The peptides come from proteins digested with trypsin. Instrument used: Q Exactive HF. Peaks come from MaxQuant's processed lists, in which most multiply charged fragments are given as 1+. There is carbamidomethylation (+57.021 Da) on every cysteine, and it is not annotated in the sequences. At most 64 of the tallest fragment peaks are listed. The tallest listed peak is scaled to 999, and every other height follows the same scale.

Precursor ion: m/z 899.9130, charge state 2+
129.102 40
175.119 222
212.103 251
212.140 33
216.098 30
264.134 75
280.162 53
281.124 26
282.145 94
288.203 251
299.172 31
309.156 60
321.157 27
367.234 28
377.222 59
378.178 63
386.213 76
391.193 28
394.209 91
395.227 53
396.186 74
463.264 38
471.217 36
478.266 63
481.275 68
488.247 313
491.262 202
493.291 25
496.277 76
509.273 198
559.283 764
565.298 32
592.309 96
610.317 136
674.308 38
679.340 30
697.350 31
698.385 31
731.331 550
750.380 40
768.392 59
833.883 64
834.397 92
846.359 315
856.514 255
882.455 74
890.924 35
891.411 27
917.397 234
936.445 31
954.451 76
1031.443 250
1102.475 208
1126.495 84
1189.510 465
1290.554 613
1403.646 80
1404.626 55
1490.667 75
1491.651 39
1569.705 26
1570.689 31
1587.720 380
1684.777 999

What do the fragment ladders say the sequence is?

With m/z 899.9130 and charge 2+, the precursor has a neutral mass of 1797.811 Da.

y series, read from the C-terminus, beginning at water plus a proton (19.018):
y1 175.119: +156.101 = R
y3 391.193: +216.074 = a gap (could be D + T, or E + S, in either order)
y4 488.247: +97.054 = P
y5 559.283: +71.036 = A
y6 674.308: +115.025 = D
y7 731.331: +57.023 = G
y8 846.359: +115.028 = a gap consistent with D
y9 917.397: +71.038 = A
y10 1031.443: +114.046 = N
y11 1102.475: +71.032 = A
y12 1189.510: +87.035 = S
y13 1290.554: +101.044 = T
y14 1403.646: +113.092 = L/I
y15 1490.667: +87.021 = S
y16 1587.720: +97.053 = P
y17 1684.777: +97.057 = P
What remains between the final y ion and the whole peptide (MH+)? 114.04 = a gap consistent with N, or G + G

b ladder, read from the N-terminal end, beginning with a proton (1.007):
b 212.103: +211.096 = a gap (could be N + P, in either order)
b 309.156: +97.053 = P
b 396.186: +87.030 = S
b 509.273: +113.087 = L/I
b 610.317: +101.044 = T
b 697.350: +87.033 = S
b 768.392: +71.042 = A

These steps get as far as [gap 114.04]PPSLTSANA[gap 115.028]GDAP[gap 216.074]R, leaving the gaps open. Each L may be isoleucine.

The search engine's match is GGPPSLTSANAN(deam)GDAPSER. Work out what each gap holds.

114.04 Da is GG, whose residues add up to 114.043.
115.028 Da is N(deam), whose residues add up to 115.027.
216.074 Da is SE, whose residues add up to 216.075.
Its calculated mass is 1797.813 Da, and the precursor gives 1797.811.

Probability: 0.99
Labelled peaks: {"175.119": "y1", "212.103": "b3", "264.134": "PPS-H2O internal", "282.145": "PPS internal", "309.156": "b4", "378.178": "b5-H2O", "391.193": "y3", "395.227": "PPSL internal", "396.186": "b5", "471.217": "y4-NH3", "481.275": "a6", "488.247": "y4", "491.262": "b6-H2O", "496.277": "PPSLT internal", "509.273": "b6", "559.283": "y5", "592.309": "b7-H2O", "610.317": "b7", "674.308": "y6", "679.340": "b8-H2O", "697.350": "b8", "731.331": "y7", "750.380": "b9-H2O", "768.392": "b9", "833.883": "y17-H2O++", "846.359": "y8", "917.397": "y9", "936.445": "b11-NH3", "1031.443": "y10", "1102.475": "y11", "1189.510": "y12", "1290.554": "y13", "1403.646": "y14", "1490.667": "y15", "1569.705": "y16-H2O", "1570.689": "y16-NH3", "1587.720": "y16", "1684.777": "y17"}